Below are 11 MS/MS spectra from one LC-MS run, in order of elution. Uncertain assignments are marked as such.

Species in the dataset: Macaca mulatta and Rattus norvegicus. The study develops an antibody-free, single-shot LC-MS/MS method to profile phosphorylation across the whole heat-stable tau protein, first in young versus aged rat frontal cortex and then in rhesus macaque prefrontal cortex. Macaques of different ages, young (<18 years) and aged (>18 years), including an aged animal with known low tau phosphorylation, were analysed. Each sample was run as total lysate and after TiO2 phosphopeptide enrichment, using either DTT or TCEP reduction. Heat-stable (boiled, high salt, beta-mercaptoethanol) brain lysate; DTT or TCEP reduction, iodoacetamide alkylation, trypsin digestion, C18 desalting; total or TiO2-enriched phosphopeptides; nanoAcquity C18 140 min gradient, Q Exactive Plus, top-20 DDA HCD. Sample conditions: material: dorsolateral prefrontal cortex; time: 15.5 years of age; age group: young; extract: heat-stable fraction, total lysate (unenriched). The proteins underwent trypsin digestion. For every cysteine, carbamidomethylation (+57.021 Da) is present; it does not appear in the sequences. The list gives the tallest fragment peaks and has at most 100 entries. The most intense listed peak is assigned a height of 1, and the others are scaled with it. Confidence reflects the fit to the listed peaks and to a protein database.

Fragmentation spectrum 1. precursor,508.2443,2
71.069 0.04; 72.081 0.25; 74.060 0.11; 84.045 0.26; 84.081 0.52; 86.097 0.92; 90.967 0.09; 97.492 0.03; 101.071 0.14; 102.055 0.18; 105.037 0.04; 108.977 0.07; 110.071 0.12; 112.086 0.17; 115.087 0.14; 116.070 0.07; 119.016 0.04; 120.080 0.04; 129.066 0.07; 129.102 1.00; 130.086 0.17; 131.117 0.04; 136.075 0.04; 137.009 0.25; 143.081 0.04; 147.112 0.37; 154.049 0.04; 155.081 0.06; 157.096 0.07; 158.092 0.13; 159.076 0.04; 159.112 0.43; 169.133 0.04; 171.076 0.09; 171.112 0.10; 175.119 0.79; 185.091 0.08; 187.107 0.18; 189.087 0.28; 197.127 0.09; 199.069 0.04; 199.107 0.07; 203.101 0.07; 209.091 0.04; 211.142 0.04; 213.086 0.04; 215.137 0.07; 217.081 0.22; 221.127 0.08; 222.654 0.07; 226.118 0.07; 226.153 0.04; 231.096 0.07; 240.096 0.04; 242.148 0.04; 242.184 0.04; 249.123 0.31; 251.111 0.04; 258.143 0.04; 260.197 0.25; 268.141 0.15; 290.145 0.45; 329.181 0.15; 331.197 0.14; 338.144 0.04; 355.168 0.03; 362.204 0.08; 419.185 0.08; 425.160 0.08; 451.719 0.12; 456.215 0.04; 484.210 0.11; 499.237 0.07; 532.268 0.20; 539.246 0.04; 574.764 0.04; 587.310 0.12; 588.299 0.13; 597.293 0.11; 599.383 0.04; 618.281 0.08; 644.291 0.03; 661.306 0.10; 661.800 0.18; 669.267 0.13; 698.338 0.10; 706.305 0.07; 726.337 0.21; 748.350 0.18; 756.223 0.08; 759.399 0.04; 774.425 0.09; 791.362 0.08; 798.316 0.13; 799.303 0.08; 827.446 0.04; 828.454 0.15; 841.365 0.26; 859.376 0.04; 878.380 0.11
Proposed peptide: (pyro)-QRSELEDR (confidence 0.99)
Matched intensity: 35%
Bond coverage: 6 of 7
Peak identities:
- a1+, 84.045
- L/I immonium, 86.097
- Q immonium, 101.071
- E immonium, 102.055
- R-NH3 immonium, 112.086
- y1-NH3+, 158.092
- y1+, 175.119
- b2-NH3+, 251.111
- b2+, 268.141
- y2+, 290.145
- b3-NH3+, 338.144
- b3+, 355.168
- y3+, 419.185
- a4+, 456.215
- b4+, 484.210
- parent-H2O++, 499.237
- y4+, 532.268
- b5+, 597.293
- y5-NH3+, 644.291
- y5+, 661.306
- a6+, 698.338
- b6+, 726.337
- y6+, 748.350
- b7+, 841.365

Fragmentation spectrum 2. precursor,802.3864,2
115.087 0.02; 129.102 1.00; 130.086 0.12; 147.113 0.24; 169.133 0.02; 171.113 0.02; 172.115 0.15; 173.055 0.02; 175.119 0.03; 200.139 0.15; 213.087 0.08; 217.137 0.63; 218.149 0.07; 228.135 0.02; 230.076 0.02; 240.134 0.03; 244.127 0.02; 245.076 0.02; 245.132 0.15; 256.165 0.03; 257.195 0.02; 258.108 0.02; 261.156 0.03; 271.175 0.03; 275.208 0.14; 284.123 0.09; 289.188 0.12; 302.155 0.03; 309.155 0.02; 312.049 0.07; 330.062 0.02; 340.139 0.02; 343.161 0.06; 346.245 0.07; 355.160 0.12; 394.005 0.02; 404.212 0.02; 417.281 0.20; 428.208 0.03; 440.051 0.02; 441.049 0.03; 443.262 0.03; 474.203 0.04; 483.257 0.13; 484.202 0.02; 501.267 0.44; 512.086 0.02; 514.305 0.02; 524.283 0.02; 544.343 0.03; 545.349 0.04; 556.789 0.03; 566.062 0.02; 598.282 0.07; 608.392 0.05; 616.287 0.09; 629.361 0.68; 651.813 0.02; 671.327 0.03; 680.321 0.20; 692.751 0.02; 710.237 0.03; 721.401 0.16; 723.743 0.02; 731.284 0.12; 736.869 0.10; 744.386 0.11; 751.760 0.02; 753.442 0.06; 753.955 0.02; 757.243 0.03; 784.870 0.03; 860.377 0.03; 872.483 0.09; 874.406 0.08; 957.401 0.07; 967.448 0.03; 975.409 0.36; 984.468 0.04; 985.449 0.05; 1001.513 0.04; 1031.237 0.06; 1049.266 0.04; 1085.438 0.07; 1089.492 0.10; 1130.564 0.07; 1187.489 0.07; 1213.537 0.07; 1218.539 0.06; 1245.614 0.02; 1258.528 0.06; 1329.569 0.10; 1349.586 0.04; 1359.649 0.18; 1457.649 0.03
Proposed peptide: MLGGDEEKDPDAAKK (confidence 0.99)
Matched intensity: 73%
Bond coverage: 13 of 14
Peak identities:
- y1-H2O+, 129.102
- y1-NH3+, 130.086
- y1+, 147.113
- int. LG, 171.113
- int. GD, 173.055
- int. AK, 200.139
- int. DP, 213.087
- a2+, 217.137
- int. LGG, 228.135
- int. GGD, 230.076
- int. KD, 244.127
- int. DE, 245.076
- b2+, 245.132
- y2-H2O+, 257.195
- int. DAA, 258.108
- int. AAK, 271.175
- y2+, 275.208
- int. PDA, 284.123
- b3+, 302.155
- int. LGGD, 343.161
- y3+, 346.245
- int. PDAA, 355.160
- y4+, 417.281
- b5+, 474.203
- int. PDAAK, 483.257
- y9++, 501.267
- y5-H2O+, 514.305
- y10-H2O++, 556.789
- y6+, 629.361
- y12++, 651.813
- y13-H2O++, 671.327
- y13++, 680.321
- y14++, 736.869
- y7+, 744.386
- b8+, 860.377
- y8+, 872.483
- b9-H2O+, 957.401
- b9+, 975.409
- y9+, 1001.513
- y10+, 1130.564
- b11+, 1187.489
- y11+, 1245.614
- b12+, 1258.528
- b13+, 1329.569
- y13+, 1359.649
- b14+, 1457.649

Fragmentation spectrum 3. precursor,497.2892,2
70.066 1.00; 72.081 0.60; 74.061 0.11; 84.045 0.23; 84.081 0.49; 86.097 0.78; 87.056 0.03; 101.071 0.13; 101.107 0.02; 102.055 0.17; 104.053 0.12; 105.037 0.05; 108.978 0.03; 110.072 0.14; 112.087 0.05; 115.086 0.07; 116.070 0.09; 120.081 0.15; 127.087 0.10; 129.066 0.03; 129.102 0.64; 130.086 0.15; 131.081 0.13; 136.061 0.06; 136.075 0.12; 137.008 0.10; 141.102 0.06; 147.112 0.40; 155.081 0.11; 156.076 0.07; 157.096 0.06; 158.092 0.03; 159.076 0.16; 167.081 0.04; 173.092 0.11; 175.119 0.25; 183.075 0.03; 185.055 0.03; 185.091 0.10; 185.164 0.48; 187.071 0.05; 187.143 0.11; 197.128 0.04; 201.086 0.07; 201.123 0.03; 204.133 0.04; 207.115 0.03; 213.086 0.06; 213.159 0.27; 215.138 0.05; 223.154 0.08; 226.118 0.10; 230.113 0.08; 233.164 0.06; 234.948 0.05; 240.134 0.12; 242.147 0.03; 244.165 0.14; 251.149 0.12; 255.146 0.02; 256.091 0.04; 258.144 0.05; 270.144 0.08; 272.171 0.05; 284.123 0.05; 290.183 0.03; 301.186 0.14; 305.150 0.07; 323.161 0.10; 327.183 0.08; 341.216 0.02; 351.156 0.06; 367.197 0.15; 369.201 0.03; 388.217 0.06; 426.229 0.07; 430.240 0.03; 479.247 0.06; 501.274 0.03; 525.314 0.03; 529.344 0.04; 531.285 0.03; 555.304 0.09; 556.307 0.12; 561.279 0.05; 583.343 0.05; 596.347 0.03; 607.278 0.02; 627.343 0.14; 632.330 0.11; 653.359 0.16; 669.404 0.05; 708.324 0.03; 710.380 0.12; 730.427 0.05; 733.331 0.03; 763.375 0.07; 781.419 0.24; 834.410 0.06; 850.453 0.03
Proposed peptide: VLAGPPASPGK (confidence 0.99)
Matched intensity: 58%
Bond coverage: 8 of 10
Peak identities:
- P immonium, 70.066
- V immonium, 72.081
- K-NH3 immonium, 84.081
- L/I immonium, 86.097
- int. AG-CO, 101.071
- K immonium, 101.107
- int. GP-CO, 127.087
- int. AG, 129.066
- y1-H2O+, 129.102
- y1-NH3+, 130.086
- int. AS-CO, 131.081
- y1+, 147.112
- int. GP, 155.081
- int. SP-CO, 157.096
- int. AS, 159.076
- int. SP-H2O, 167.081
- int. SP, 185.091
- a2+, 185.164
- y2+, 204.133
- b2+, 213.159
- int. AGP, 226.118
- int. LAG, 242.147
- y6-NH3++, 270.144
- y3+, 301.186
- y7++, 327.183
- b4+, 341.216
- y4+, 388.217
- y6+, 556.307
- y7+, 653.359
- y8+, 710.380
- y9+, 781.419

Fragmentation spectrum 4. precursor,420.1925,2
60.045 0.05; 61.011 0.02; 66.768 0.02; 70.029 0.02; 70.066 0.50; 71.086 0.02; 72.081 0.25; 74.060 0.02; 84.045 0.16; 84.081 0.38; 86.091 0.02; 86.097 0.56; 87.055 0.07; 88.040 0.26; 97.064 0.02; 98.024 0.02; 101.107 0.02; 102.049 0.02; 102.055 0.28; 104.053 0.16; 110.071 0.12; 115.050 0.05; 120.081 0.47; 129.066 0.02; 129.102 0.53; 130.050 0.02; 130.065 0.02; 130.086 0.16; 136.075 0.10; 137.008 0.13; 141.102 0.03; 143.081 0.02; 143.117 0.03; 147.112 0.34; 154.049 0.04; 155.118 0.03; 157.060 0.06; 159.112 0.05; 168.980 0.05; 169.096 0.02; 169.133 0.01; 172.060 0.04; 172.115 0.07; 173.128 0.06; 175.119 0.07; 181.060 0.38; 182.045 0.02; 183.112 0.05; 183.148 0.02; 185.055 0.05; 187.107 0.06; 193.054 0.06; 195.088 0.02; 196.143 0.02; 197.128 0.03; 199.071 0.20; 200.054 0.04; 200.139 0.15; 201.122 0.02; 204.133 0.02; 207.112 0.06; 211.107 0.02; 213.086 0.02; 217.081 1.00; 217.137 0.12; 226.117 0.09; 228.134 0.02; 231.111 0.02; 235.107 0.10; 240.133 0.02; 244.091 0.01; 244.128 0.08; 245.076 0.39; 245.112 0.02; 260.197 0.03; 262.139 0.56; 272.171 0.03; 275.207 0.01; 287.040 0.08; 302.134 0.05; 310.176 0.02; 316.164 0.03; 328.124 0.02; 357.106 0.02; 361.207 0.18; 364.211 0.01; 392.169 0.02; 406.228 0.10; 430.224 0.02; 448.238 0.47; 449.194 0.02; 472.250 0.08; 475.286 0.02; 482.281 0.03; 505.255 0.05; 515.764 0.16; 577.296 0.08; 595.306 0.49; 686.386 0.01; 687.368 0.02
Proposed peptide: DEFSVDK (confidence 0.98)
Matched intensity: 59%
Bond coverage: 5 of 6
Peak identities:
- S immonium, 60.045
- V immonium, 72.081
- E-H2O immonium, 84.045
- K-NH3 immonium, 84.081
- a1+, 88.040
- K immonium, 101.107
- E immonium, 102.055
- F immonium, 120.081
- y1-H2O+, 129.102
- y1-NH3+, 130.086
- y1+, 147.112
- int. SV-CO, 159.112
- int. SV-H2O, 169.096
- int. SV, 187.107
- int. FS-CO, 207.112
- a2+, 217.081
- int. FS, 235.107
- y2-H2O+, 244.128
- b2+, 245.076
- y2-NH3+, 245.112
- y2+, 262.139
- int. SVD, 302.134
- y3+, 361.207
- y4-H2O+, 430.224
- y4+, 448.238
- y5-H2O+, 577.296
- y5+, 595.306

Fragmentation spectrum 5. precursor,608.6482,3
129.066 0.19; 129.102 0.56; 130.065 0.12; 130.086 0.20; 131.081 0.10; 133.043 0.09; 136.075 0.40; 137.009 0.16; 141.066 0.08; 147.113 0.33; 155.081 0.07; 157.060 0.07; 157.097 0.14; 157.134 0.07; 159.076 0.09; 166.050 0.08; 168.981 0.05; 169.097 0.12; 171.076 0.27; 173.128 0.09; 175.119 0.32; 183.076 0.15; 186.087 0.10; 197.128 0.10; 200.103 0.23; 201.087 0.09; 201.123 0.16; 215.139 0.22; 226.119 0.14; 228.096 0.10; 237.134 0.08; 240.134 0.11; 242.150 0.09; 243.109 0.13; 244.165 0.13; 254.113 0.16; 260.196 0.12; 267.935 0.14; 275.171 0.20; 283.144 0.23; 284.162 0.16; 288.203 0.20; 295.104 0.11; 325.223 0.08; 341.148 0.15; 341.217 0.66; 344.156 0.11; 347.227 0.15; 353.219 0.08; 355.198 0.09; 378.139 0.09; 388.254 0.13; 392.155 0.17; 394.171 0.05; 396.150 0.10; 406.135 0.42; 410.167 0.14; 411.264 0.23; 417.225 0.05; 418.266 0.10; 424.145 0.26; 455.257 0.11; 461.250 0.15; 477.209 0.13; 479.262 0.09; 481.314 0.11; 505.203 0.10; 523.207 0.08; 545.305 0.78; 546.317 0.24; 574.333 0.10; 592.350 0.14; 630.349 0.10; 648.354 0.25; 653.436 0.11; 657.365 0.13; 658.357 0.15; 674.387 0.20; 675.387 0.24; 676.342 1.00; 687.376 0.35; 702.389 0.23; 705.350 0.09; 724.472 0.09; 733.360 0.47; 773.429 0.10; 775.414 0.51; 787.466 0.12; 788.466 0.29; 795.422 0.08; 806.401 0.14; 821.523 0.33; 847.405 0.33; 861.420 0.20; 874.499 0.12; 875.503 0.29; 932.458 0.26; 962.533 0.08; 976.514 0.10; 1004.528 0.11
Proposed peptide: AQTNQMAEEPAALKPPK (confidence 0.90)
Matched intensity: 20%
Bond coverage: 7 of 16
Peak identities:
- y1-H2O+, 129.102
- y1-NH3+, 130.086
- y1+, 147.113
- b2-NH3+, 183.076
- b2+, 200.103
- y2+, 244.165
- b3-H2O+, 283.144
- y3+, 341.217
- y8++, 411.264
- y6+, 653.436
- y7+, 724.472
- b14-H2O++, 733.360
- y8+, 821.523
Looks chimeric with: EIVHIQAGQCGNQIGAK (3+), giving y3+ 275.171, y4+ 388.254, b4+ 479.262, y7+ 687.376, y8+ 847.405, b9+ 976.514

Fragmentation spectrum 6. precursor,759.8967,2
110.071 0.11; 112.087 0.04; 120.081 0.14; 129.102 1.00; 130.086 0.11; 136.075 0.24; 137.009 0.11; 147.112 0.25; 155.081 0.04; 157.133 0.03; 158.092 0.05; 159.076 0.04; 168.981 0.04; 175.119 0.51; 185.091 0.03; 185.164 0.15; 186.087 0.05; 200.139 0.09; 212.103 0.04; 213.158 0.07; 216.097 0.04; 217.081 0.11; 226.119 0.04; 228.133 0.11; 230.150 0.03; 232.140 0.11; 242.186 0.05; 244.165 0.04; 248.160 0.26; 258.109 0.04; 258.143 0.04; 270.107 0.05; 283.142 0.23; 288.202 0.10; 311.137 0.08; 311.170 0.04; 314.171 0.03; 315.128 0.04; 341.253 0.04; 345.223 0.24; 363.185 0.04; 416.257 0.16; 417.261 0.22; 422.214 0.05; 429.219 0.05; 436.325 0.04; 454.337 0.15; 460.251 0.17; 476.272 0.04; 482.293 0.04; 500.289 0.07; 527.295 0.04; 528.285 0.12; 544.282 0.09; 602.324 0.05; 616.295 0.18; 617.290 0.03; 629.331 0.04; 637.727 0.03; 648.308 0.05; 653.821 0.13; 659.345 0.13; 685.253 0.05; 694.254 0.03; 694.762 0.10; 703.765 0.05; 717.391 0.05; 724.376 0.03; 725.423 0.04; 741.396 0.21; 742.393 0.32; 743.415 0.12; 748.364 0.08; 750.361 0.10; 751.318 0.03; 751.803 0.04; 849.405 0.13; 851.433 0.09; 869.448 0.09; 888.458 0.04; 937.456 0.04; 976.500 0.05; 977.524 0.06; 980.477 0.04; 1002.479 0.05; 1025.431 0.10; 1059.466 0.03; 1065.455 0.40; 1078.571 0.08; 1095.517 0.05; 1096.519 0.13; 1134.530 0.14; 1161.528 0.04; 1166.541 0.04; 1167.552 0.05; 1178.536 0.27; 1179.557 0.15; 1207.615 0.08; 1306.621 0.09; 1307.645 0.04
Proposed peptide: VLKISEEDELDTK (confidence 0.99)
Matched intensity: 30%
Bond coverage: 7 of 12
Peak identities:
- y1-H2O+, 129.102
- y1-NH3+, 130.086
- y1+, 147.112
- a2+, 185.164
- b2+, 213.158
- y2-H2O+, 230.150
- y2+, 248.160
- b3+, 341.253
- y3+, 363.185
- b4-H2O+, 436.325
- b4+, 454.337
- y4+, 476.272
- y11++, 653.821
- y9+, 1065.455
- y10+, 1178.536
- y11+, 1306.621

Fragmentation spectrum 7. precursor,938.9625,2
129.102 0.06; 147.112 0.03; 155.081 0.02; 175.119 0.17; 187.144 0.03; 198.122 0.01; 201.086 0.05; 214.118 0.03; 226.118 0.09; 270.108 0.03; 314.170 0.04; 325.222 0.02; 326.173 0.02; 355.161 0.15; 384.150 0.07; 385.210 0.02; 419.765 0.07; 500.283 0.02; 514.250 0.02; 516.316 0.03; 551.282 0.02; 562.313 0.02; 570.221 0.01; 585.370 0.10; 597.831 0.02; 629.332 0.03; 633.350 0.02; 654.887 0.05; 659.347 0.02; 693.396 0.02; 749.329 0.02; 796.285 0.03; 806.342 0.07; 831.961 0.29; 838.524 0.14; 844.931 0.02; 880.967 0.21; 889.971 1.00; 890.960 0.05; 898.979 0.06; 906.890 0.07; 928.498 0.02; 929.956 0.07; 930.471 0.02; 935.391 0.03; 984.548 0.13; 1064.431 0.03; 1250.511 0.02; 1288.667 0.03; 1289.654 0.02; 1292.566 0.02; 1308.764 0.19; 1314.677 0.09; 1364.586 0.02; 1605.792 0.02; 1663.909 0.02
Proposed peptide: EALAEAASES(ph)PRPTLVR (confidence 0.85) / EALAEAAS(ph)ESPRPTLVR (confidence 0.15)
Matched intensity: 42%
Bond coverage: 7 of 16
Peak identities (top candidate):
- y1+, 175.119
- b2+, 201.086
- b3+, 314.170
- b4+, 385.210
- b5+, 514.250
- y10-H3PO4++, 562.313
- y5+, 585.370
- y11-H3PO4++, 597.831
- y12-H3PO4++, 633.350
- y7+, 838.524
- parent-H3PO4++, 889.971
- parent-H2O++, 929.956

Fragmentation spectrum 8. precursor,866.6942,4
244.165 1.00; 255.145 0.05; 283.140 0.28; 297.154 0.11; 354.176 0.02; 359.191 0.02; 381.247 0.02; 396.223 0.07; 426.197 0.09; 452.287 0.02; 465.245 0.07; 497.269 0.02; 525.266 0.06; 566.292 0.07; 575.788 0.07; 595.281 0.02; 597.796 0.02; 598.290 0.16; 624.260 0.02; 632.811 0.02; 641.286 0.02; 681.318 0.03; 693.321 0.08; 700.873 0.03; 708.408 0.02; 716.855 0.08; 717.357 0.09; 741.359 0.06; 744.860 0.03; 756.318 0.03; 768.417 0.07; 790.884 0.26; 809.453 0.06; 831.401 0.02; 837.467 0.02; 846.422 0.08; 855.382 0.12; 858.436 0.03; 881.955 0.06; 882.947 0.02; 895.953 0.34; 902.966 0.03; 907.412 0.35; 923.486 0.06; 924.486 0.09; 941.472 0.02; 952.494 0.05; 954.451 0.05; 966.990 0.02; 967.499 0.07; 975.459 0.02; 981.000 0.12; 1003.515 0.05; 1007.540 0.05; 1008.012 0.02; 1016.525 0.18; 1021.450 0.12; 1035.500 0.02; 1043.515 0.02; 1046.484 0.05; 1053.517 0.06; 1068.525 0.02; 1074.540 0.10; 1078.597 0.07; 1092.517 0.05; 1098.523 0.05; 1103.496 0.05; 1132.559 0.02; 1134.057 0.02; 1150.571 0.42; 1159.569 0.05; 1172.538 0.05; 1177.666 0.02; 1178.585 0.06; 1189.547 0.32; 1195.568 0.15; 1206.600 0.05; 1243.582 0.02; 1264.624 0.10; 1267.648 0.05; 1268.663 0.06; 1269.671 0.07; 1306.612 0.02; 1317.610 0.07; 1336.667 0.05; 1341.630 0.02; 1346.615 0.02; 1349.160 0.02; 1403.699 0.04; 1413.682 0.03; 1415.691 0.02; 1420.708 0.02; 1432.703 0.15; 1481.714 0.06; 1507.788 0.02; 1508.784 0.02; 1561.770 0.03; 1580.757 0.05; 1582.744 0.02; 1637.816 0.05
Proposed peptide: VPAQESQDVSGSRPAAPLIGAPANPEDTHLVDPK (confidence 0.99)
Matched intensity: 55%
Bond coverage: 17 of 33
Peak identities:
- y2+, 244.165
- int. PAN, 283.140
- int. PAQ, 297.154
- int. APAN, 354.176
- y3+, 359.191
- int. PLIG, 381.247
- b4+, 396.223
- int. PAQE, 426.197
- int. PLIGA, 452.287
- int. HLVD, 465.245
- a5+, 497.269
- b5+, 525.266
- y10++, 575.788
- int. PANPED, 624.260
- y11++, 632.811
- int. PAQESQ, 641.286
- int. PEDTHL, 693.321
- y6+, 708.408
- y13++, 716.855
- y13++ 13C, 717.357
- b16++, 790.884
- y7+, 809.453
- b8+, 855.382
- b18++, 895.953
- b19++, 952.494
- b9+, 954.451
- b20++, 981.000
- b21-NH3++, 1008.012
- b21++, 1016.525
- y9-H2O+, 1035.500
- y9+, 1053.517
- y10-H2O+, 1132.559
- y10+, 1150.571
- y11+, 1264.624
- b13+, 1341.630
- y13+, 1432.703
- b16+, 1580.757

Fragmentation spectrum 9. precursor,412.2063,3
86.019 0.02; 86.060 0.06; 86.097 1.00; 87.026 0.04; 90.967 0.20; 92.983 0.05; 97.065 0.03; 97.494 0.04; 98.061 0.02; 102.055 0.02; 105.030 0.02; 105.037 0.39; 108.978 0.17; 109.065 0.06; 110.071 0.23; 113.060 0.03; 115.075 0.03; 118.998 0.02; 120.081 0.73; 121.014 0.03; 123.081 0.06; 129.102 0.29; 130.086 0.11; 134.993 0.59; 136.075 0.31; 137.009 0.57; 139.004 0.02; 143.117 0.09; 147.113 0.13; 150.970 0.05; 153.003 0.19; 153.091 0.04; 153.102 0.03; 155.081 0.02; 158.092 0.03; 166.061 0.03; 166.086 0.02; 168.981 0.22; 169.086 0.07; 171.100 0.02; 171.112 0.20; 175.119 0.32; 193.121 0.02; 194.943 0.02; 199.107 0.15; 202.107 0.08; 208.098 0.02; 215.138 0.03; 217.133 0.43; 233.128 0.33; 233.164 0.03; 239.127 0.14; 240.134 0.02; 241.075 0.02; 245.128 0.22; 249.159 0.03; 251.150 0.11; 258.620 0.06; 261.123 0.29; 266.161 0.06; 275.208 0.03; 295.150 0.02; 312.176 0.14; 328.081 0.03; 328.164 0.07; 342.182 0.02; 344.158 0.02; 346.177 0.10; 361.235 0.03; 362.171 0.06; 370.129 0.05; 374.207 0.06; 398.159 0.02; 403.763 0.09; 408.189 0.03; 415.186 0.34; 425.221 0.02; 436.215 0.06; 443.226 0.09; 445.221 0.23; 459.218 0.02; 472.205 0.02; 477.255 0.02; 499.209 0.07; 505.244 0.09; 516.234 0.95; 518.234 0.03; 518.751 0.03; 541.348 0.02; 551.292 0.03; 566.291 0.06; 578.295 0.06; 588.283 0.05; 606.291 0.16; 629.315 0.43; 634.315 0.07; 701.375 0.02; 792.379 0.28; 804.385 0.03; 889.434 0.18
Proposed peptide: no reliable match

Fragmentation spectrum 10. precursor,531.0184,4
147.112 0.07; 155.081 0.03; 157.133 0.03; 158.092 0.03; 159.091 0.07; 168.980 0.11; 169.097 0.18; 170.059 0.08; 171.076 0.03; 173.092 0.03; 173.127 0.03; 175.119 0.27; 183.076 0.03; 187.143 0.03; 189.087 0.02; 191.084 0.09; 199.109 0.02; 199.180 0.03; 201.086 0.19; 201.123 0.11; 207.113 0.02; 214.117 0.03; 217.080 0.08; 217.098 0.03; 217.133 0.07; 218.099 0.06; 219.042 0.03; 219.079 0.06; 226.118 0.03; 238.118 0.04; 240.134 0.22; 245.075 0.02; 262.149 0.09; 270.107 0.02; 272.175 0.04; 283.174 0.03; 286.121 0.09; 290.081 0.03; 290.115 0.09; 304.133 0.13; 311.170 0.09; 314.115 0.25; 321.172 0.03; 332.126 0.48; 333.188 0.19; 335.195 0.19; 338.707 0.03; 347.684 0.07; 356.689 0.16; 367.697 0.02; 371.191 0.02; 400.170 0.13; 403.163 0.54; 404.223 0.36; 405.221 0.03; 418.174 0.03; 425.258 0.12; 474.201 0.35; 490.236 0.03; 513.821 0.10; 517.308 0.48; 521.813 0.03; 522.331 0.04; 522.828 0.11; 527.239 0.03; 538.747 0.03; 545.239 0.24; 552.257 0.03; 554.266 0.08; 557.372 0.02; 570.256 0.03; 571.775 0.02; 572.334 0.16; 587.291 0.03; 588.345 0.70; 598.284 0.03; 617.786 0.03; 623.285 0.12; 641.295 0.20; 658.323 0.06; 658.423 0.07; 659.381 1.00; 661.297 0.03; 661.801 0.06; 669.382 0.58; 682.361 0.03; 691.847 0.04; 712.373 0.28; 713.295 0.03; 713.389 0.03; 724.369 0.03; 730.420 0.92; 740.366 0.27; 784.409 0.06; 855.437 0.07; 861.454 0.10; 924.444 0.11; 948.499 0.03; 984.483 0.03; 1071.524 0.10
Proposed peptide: APGRGDSVPAAASEADPFLHR (confidence 0.99)
Matched intensity: 26%
Bond coverage: 14 of 20
Peak identities:
- y1-NH3+, 158.092
- b2+, 169.097
- y1+, 175.119
- int. AAA, 214.117
- b3+, 226.118
- int. PAA, 240.134
- int. PAAA, 311.170
- y5++, 335.195
- y3+, 425.258
- b6+, 554.266
- y10++, 571.775
- y4+, 572.334
- b7-H2O+, 623.285
- b7+, 641.295
- y5+, 669.382
- a8+, 712.373
- b8+, 740.366
- y6+, 784.409
- y7+, 855.437
- y8+, 984.483
- y9+, 1071.524

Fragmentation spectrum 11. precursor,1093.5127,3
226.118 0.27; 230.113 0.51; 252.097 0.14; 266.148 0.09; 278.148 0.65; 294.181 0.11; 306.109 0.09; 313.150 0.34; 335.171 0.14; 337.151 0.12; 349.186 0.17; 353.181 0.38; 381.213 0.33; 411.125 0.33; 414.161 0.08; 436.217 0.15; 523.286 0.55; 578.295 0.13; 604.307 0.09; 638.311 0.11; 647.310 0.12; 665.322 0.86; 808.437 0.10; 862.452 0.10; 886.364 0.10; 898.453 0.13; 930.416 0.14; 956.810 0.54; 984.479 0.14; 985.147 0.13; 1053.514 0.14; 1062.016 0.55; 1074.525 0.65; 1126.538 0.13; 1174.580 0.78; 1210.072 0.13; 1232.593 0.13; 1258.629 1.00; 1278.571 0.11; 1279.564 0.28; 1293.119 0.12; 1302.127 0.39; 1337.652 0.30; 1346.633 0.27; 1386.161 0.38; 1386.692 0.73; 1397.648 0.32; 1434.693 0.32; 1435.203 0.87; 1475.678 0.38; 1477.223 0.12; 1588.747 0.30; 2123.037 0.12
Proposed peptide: TQT(ph)PPASPAPQPTEERLPSSPVYEDAASFK (confidence 0.98)
Matched intensity: 64%
Bond coverage: 17 of 29
Peak identities:
- int. PQ, 226.118
- b2+, 230.113
- int. PPA, 266.148
- y2+, 294.181
- b3-H3PO4+, 313.150
- int. PPAS, 353.181
- y3+, 381.213
- b3+, 411.125
- y5+, 523.286
- b6-H3PO4+, 578.295
- y6+, 638.311
- b7-H3PO4+, 665.322
- y16++, 898.453
- y8+, 930.416
- b19-H3PO4++, 984.479
- y19-NH3++, 1053.514
- y19++, 1062.016
- y10+, 1126.538
- y21++, 1174.580
- y22++, 1210.072
- y23++, 1258.629
- y24-H2O++, 1293.119
- y24++, 1302.127
- y25++, 1337.652
- y26++, 1386.161
- y13+, 1397.648
- y27++, 1434.693
- y27++ 13C, 1435.203
- y19+, 2123.037